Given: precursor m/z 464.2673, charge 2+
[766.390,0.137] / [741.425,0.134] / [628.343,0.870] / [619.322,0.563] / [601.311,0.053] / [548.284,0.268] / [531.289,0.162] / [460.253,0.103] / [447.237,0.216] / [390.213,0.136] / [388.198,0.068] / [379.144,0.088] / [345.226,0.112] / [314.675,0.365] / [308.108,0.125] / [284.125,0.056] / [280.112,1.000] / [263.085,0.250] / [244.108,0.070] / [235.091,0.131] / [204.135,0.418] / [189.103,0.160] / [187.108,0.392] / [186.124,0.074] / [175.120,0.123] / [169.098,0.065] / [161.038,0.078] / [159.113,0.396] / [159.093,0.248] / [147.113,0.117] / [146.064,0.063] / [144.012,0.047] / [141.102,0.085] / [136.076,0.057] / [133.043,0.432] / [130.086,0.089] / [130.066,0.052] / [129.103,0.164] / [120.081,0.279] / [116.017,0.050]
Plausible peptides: {"SVIPADVAR": "99%"}
Modified residues: none | Elemental formula: C40H70N12O13 | Precursor mass error: +1.6 ppm | Matched intensity: 33% | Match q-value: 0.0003 | Protein match: F-actin-capping protein subunit beta (732972, Q1HPW1) | Location: 245-253 | Precursor neutral mass: 926.520 Da | Residues whose order the peaks leave open: S1-V2, V7-A8
Ion assignments:
628.343: y6
159.113: a2
187.108: b2
314.675: y6(2+)
531.289: y5
741.425: y7
175.120: y1
345.226: y3
460.253: y4
169.098: b2-H2O
284.125: int(PAD)
Likely interfering peptide: C(cam)FATGWGK (2+), giving y1 147.113, y2 204.135, b2 308.108, b3 379.144, y3 390.213, y4 447.237, y5 548.284, y6 619.322, y7 766.390

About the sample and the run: The sample comes from Bombyx mori. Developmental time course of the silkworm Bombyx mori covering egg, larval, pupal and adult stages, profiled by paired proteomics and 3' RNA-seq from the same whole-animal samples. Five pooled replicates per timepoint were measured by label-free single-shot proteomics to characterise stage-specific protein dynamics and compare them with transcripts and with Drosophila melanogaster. Conditions of this sample: material: whole animal; time: pupa, day 3 post-pupation; stage: pupa. Proteins were cut into peptides with trypsin. MS2 spectra: HCD, acquired on Orbitrap Exploris 480.